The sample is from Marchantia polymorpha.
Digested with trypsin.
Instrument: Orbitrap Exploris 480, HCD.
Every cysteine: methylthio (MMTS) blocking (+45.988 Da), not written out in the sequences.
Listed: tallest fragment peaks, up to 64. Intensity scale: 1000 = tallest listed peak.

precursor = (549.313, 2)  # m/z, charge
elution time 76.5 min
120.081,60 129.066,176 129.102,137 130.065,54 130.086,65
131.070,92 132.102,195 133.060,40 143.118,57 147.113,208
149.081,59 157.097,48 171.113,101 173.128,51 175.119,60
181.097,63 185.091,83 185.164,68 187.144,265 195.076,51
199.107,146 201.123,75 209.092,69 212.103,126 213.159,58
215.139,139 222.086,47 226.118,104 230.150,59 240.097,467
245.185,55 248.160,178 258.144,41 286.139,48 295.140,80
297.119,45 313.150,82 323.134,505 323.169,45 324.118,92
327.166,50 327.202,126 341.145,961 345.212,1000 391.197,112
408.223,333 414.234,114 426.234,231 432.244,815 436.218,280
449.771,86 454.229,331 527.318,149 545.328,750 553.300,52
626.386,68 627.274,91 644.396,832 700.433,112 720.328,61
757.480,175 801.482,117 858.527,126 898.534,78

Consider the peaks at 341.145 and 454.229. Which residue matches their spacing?
They sit 113.084 apart, and that matches leucine or isoleucine (L/I) (residue mass 113.084).

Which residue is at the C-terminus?
Lysine, K.

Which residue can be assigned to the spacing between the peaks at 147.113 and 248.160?
The difference is 101.047, which corresponds to threonine (T), residue mass 101.048.

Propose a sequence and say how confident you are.
[Gln->pyro-Glu]-QQTLVLSPTK
Certainty: near certain, 99%

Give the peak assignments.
{"147.113": "y1", "248.160": "y2", "345.212": "y3", "432.244": "y4", "545.328": "y5", "644.396": "y6", "757.480": "y7", "858.527": "y8", "240.097": "b2", "341.145": "b3", "454.229": "b4", "553.300": "b5", "129.102": "y1-H2O", "130.086": "y1-NH3", "230.150": "y2-H2O", "327.202": "y3-H2O", "414.234": "y4-H2O", "527.318": "y5-H2O", "626.386": "y6-H2O", "222.086": "b2-H2O", "323.134": "b3-H2O", "324.118": "b3-NH3", "436.218": "b4-H2O", "212.103": "a2", "313.150": "a3", "426.234": "a4", "157.097": "int. SP-CO", "171.113": "int. PT-CO", "173.128": "int. LS-CO", "181.097": "int. PT-H2O", "185.091": "int. SP", "185.164": "int. LV-CO", "187.144": "int. TL-CO", "199.107": "int. PT", "201.123": "int. LS", "213.159": "int. LV", "215.139": "int. TL", "286.139": "int. SPT"}

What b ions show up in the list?
b2, b3, b4 and b5.